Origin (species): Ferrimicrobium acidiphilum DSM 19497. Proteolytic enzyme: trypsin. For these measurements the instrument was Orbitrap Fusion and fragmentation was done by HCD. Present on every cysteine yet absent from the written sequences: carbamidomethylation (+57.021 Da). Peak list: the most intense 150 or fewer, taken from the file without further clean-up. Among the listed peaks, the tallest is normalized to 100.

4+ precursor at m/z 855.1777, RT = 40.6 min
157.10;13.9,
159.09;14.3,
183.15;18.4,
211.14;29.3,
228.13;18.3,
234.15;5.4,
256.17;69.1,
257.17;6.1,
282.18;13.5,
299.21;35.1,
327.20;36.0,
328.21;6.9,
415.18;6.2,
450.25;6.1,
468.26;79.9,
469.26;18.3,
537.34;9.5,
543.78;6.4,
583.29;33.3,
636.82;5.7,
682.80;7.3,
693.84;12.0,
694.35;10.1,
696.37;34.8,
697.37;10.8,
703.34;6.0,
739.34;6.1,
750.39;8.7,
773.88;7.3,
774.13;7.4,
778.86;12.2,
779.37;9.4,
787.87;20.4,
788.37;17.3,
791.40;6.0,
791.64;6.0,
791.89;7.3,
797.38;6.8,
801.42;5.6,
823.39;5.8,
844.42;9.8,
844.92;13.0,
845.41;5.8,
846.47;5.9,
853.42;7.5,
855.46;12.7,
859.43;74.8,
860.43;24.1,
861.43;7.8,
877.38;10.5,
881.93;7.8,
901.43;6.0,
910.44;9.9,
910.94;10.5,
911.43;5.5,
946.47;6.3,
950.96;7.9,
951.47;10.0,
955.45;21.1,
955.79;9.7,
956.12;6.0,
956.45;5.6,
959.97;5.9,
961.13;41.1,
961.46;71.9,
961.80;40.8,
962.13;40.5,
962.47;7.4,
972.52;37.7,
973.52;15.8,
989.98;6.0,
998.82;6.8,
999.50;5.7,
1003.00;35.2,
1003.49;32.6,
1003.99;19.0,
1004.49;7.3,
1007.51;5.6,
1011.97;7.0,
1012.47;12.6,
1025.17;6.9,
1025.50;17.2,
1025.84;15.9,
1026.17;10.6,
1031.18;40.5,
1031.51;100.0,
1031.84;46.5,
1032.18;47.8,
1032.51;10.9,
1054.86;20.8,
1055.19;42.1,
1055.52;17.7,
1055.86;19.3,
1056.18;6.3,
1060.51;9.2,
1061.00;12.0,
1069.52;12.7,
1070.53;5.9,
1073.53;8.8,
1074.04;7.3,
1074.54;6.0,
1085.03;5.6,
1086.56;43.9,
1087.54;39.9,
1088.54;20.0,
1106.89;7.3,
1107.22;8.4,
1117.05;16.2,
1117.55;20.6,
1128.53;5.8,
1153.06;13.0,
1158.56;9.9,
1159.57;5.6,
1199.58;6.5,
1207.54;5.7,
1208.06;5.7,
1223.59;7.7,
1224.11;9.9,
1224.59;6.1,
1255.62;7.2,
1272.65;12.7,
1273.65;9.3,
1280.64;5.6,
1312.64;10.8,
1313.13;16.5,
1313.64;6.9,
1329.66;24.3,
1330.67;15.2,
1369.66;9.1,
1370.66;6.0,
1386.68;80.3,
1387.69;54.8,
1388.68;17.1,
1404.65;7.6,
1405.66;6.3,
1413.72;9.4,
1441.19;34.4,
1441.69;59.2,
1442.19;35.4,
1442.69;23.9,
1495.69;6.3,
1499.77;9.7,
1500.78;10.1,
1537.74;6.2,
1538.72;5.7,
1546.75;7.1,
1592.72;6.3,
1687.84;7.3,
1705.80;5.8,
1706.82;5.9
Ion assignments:
* 234.15 = y_2
* 468.26 = y_4
* 583.29 = y_5
* 696.37 = y_6
* 859.43 = y_7
* 972.52 = y_8
* 1086.56 = y_9
* 543.78 = y_9^2
* 1272.65 = y_10
* 636.82 = y_10^2
* 1329.66 = y_11
* 1386.68 = y_12
* 693.84 = y_12^2
* 1499.77 = y_13
* 750.39 = y_13^2
* 1687.84 = y_15
* 844.42 = y_15^2
* 1003.00 = y_18^2
* 1441.19 = y_26^2
* 961.13 = y_26^3
* 998.82 = y_27^3
* 1031.18 = y_28^3
* 1054.86 = y_29^3
* 1106.89 = y_31^3
* 157.10 = b_2
* 256.17 = b_3
* 327.20 = b_4
* 537.34 = b_6
* 1413.72 = b_14
* 959.97 = b_19^2
* 1073.53 = b_22^2
* 1223.59 = b_24^2
* 450.25 = y_4-H2O
* 1069.52 = y_9-NH3
* 1255.62 = y_10-NH3
* 1312.64 = y_11-NH3
* 1369.66 = y_12-NH3
* 1537.74 = y_28-NH3^2
* 950.96 = b_19-H2O^2
* 1007.51 = b_20-H2O^2
* 299.21 = a_4
* 183.15 = PL-CO internal
* 211.14 = PL internal
* 228.13 = NL internal
* 282.18 = APL internal
* 415.18 = GGWN internal
* 159.09 = Imm-W
* 257.17 = b_3+i
* 328.21 = b_4+i
* 469.26 = y_4+i
* 694.35 = y_12^2+i
* 697.37 = y_6+i
* 844.92 = y_15^2+i
* 860.43 = y_7+i
* 861.43 = y_7+2i
* 951.47 = b_19-H2O^2+i
* 961.46 = y_26^3+i
* 961.80 = y_26^3+2i
* 962.13 = y_26^3+3i
* 973.52 = y_8+i
* 1003.49 = y_18^2+i
* 1003.99 = y_18^2+2i
* 1004.49 = y_18^2+3i
* 1031.51 = y_28^3+i
* 1031.84 = y_28^3+2i
* 1032.18 = y_28^3+3i
* 1055.19 = y_29^3+i
* 1055.52 = y_29^3+2i
* 1055.86 = y_29^3+3i
* 1070.53 = y_9-NH3+i
* 1074.04 = b_22^2+i
* 1074.54 = b_22^2+2i
* 1107.22 = y_31^3+i
* 1273.65 = y_10+i
* 1313.64 = y_11-NH3+i
* 1330.67 = y_11+i
* 1370.66 = y_12-NH3+i
* 1387.69 = y_12+i
* 1388.68 = y_12+2i
* 1441.69 = y_26^2+i
* 1442.19 = y_26^2+2i
* 1442.69 = y_26^2+3i
* 1500.78 = y_13+i
First choice: VGVAPLPTFSGHSYPGYSTIGGWNLYIN(+0.98)PHSK [0.99]
Formula: C160H229N39O45 | Calculated monoisotopic mass: 3416.6830 Da | Bonds covered: 19 of 31 | Residues the ladder does not order: P7-Y14, P15-Y17, S18-T19, P29-H30, S31-K32